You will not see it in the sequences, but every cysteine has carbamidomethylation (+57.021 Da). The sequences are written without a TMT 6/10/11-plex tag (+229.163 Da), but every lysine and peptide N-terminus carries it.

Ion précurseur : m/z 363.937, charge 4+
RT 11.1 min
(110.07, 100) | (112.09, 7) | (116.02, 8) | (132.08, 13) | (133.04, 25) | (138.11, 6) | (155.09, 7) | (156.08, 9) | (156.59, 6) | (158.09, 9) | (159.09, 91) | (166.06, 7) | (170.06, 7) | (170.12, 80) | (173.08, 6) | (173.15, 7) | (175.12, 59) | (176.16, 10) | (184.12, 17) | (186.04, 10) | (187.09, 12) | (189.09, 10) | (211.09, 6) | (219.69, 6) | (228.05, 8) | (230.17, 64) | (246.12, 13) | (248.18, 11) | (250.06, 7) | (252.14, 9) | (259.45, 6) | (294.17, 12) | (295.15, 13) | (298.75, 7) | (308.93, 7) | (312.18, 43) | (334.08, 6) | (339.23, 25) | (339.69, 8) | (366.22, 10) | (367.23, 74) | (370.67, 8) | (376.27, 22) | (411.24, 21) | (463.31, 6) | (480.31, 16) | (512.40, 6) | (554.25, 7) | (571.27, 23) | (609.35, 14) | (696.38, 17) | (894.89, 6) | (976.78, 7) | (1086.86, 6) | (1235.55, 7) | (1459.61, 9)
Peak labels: 175.12 y1 +R, 312.18 y2 +H, 156.59 y2^2, 411.24 y3 +V, 571.27 y4 +C, 367.23 b1 +H, 184.12 b1^2, 480.31 b2 +L, 609.35 b3 +E, 696.38 b4 +S, 158.09 y1-NH3, 294.17 y2-H2O, 295.15 y2-NH3, 554.25 y4-NH3, 370.67 y5-NH3^2, 339.69 b4-H2O^2, 339.23 a1, 110.07 imm. H, 112.09 imm. R-NH3, 133.04 imm. C(cam), 159.09 imm. W, 230.17 tag ion
Putative peptide: HLESWCVHR (99%)
Molecular formula: C61[13C]4H98N19[15N]O16S
Theoretical neutral mass: 1451.7295 Da
Matched intensity: 65%
Order taken from the database: none

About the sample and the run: Protease: trypsin. Method used for fragmentation: HCD.